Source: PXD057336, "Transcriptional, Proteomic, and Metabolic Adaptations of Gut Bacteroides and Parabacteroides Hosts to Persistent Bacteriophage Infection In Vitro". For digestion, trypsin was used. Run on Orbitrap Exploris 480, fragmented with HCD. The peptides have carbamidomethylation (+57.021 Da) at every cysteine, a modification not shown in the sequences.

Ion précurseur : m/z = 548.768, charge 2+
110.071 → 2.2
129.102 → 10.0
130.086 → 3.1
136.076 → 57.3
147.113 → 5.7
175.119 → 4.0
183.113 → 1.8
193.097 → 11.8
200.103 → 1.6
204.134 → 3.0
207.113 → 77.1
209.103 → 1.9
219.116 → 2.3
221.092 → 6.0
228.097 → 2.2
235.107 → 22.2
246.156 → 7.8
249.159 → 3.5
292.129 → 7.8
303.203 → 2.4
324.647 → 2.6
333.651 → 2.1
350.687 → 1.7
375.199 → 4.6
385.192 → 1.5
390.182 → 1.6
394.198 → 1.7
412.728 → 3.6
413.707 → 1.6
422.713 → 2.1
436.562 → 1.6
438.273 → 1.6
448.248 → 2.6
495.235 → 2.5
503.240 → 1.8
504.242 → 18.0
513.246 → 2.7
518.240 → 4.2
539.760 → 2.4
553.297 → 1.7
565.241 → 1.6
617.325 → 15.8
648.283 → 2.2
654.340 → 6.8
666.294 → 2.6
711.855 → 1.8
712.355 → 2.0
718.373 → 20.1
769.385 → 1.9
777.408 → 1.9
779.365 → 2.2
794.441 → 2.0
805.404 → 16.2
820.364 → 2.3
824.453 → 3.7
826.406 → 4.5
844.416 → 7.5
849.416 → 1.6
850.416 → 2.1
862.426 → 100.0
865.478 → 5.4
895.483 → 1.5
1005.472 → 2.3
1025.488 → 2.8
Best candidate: AYGSTIEEAR
Estimated probability: 99%
Other candidates: none found
Modified residues: none | Chemical formula: C46H73N13O18 | Share of listed intensity explained: 77% | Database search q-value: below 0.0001 | Precursor neutral mass: 1095.521 Da
Fragment annotation: 136.08 (Imm-Y), 175.12 (y_1), 193.10 (int YG-CO), 207.11 (a_2), 221.09 (int YG), 235.11 (b_2), 246.16 (y_2), 292.13 (b_3), 350.69 (y_6-H2O++), 375.20 (y_3), 394.20 (y_7-H2O++), 422.71 (y_8-H2O++), 504.24 (y_4), 513.25 (y_9++), 539.76 (precursor-H2O++), 617.33 (y_5), 718.37 (y_6), 805.40 (y_7), 844.42 (y_8-H2O), 862.43 (y_8), 1025.49 (y_9)
Probably mixed in: AHQNNTLAQLDYKK, charge 3, m/z 548.62; its peaks: 147.11 (y_1), 209.10 (b_2), 438.27 (y_3), 553.30 (y_4), 666.29 (b_6), 794.44 (y_6), 850.42 (b_8), 865.48 (y_7)